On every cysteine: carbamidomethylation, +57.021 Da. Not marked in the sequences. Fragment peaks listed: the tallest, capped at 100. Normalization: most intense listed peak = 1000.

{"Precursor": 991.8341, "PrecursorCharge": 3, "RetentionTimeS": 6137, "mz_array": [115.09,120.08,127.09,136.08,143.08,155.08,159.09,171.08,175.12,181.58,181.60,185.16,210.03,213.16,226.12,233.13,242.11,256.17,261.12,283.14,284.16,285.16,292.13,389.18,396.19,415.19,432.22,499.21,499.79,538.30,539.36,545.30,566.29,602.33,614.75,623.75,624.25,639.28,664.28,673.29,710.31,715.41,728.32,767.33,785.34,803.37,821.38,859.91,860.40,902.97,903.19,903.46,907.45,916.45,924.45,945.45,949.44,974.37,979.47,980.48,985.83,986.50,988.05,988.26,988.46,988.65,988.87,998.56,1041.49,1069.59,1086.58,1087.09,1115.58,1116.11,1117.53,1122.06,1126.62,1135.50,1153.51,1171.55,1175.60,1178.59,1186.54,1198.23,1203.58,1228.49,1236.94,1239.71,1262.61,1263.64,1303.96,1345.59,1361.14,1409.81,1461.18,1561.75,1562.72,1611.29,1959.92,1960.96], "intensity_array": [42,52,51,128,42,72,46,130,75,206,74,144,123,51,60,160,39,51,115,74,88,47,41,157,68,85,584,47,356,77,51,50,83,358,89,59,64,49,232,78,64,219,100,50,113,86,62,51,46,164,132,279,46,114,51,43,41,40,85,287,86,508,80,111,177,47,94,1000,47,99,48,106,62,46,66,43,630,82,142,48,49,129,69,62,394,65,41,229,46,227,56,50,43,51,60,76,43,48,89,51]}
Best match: GPSGEAGTAGPP[Oxidation]GTP[Oxidation]GP[Oxidation]QGLLGAP[Oxidation]GILGLP[Oxidation]GSR
How sure: 70%
Precursor neutral mass: 2972.480 Da
What each peak is:
y1	175.12
y4	432.22
y5	545.30
y6	602.33
y7	715.41
y10	998.56
y10++	499.79
y11	1069.59
y12	1126.62
y13	1239.71
y15	1409.81
b2	155.08
b3	242.11
b6	499.21
b9	728.32
b10	785.34
b14	1153.51
y4-NH3	415.19
b8-H2O	639.28
b9-H2O	710.31
b10-H2O	767.33
b14-H2O	1135.50
a2	127.09
parent-H2O+++	985.83
int. AGP	226.12
int. P[Oxidation]GI	284.16

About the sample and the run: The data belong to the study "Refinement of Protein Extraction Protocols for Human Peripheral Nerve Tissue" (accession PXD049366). Sampled organism(s): Homo sapiens. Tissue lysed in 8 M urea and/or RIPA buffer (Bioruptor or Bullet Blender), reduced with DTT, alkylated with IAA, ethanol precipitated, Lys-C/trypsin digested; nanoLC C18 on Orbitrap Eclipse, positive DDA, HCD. Conditions of this sample: material: sural nerve tissue, fresh frozen; extract: 8 M urea, Bioruptor sonication. Protease for the digest: trypsin. Acquisition: HCD on Orbitrap Eclipse.